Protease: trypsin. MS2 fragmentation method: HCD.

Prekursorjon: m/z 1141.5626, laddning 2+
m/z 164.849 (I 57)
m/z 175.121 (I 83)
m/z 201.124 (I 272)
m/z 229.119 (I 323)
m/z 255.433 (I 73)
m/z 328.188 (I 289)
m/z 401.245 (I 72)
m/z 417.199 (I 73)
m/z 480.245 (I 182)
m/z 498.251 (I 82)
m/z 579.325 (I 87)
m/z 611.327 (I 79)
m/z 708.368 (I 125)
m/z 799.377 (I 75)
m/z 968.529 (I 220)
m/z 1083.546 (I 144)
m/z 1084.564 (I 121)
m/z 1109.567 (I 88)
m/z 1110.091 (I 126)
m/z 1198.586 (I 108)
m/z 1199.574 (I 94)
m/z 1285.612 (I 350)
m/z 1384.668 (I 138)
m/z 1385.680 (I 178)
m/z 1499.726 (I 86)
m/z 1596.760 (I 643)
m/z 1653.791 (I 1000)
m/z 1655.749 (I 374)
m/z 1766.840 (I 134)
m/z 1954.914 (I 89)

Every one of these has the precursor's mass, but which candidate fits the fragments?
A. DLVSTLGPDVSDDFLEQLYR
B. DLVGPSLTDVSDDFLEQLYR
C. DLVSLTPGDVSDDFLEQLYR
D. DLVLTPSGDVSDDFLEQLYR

Choose A, DLVSTLGPDVSDDFLEQLYR. Matches (b and y ions) = 17 for A, 14 for B, 15 for C and 14 for D.

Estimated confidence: confident
Matched peaks: 1653.791 [y14], 1596.760 [y13], 1285.612 [y10], 229.119 [b2], 328.188 [b3], 201.124 [a2], 968.529 [y7], 1385.680 [y11 13C], 1083.546 [y8], 1384.668 [y11], 1766.840 [y15], 708.368 [y5], 1084.564 [b11], 1198.586 [y9], 1199.574 [b12], 1954.914 [y17], 579.325 [y4], 1499.726 [y12], 175.121 [y1], 498.251 [b5-H2O]